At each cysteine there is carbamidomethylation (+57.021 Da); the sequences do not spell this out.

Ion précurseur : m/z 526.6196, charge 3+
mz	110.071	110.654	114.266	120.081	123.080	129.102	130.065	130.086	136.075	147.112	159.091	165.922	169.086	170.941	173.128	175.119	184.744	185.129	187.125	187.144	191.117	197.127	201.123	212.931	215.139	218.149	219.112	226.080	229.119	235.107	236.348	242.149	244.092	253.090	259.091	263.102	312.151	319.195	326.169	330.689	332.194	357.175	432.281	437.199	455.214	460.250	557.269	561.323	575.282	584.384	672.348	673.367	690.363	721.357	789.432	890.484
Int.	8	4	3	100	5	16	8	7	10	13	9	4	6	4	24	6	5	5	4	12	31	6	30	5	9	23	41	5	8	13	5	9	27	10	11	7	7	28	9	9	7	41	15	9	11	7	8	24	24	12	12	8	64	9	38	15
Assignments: 120.081 immonium F, 129.102 y1-H2O, 130.086 y1-NH3, 147.112 y1, 185.129 int AI, 187.144 int IT-CO, 191.117 a2, 197.127 int IT-H2O, 201.123 y2-NH3, 215.139 int IT, 218.149 y2, 219.112 b2, 229.119 int DI, 242.149 int IQ, 244.092 int QD, 259.091 int EE, 319.195 y3, 332.194 b3, 357.175 int IQD, 432.281 y4, 460.250 b4, 557.269 b5-H2O, 561.323 y5, 575.282 b5, 672.348 y6-H2O, 690.363 y6, 789.432 y7, 890.484 y8
Call: FAIQDITVEELTAK (prob. 99%)
Mods: none; Formula: C71H116N16O24; Monoisotopic mass: 1576.8348 Da; Error: +1.3 ppm; Explained intensity: 74%; Source protein: F-actin cross-linking protein (MEDL_7186, A0A8S3Q5J1); Protein positions: 131-144; Order not shown by the fragments: F1-A2

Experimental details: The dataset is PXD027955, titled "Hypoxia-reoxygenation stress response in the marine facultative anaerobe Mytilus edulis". The sample derives from Mytilus edulis. Recorded for this sample: material: digestive gland mitochondria; extract: phosphoprotein enrichment; treatment: normoxic control. The proteins had been digested by trypsin. These spectra were measured on Q Exactive.